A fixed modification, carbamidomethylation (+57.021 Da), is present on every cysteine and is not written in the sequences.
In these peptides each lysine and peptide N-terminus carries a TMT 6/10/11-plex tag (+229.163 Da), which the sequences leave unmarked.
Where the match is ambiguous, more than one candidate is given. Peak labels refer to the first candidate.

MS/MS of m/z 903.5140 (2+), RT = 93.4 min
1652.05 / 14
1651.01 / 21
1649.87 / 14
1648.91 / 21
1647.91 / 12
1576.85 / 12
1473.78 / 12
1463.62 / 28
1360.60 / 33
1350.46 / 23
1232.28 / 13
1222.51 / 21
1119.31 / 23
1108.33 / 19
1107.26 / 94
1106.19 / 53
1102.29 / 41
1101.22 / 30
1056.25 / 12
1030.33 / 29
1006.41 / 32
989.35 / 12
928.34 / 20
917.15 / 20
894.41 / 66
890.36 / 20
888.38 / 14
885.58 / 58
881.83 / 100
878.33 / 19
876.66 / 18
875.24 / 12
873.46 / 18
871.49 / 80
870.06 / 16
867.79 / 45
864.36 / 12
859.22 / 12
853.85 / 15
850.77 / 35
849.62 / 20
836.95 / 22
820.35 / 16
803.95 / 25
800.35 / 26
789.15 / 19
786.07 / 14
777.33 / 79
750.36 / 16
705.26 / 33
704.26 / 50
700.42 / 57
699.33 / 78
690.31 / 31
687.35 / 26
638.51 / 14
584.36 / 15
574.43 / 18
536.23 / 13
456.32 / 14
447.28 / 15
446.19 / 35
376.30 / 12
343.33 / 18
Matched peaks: y1 +K = 376.30 | y2 +C = 536.23 | y4 +TI = 750.36 | y5 +Q = 878.33 | y6 +Q = 1006.41 | y7 +L = 1119.31 | y9 +QL = 1360.60 | b2 +TD = 446.19 | b3 +Q = 574.43 | b4 +L = 687.35 | b5 +L = 800.35 | b6 +Q = 928.34 | y6-NH3 = 989.35 | prec-H2O^2 = 894.41
Call: TDQLLQQTICK, probability 99%
Modifications: only the fixed ones
Calculated mass: 1805.0123 Da
Mass error: +0.7 ppm
Explained intensity: 19%
Bond coverage: 8 of 10
Protein: ATP-binding cassette sub-family C member 10 (ABCC10, Q5T3U5)
Species: Homo sapiens
Precursor neutral mass: 1805.013 Da
Stretches of unproven order: T1-D2, T8-I9

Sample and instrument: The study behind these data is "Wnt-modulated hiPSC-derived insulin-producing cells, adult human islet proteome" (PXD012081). Taxonomy: Homo sapiens. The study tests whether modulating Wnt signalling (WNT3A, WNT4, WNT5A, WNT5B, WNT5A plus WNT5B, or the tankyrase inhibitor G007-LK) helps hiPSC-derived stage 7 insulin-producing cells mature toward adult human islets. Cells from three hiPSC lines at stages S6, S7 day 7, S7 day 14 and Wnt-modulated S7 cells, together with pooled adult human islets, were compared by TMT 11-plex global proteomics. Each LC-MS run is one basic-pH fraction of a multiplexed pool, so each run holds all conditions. Experimental condition: run type: fraction series; material: hiPSC-derived pancreatic endocrine cells and adult pancreatic islets (mixed in TMT pool); extract: basic pH reversed-phase peptide fraction. Digested with trypsin. The mass spectrometer used was Orbitrap Fusion, with CID as the fragmentation method. Fragments were measured at unit resolution, so match them within 0.5 m/z.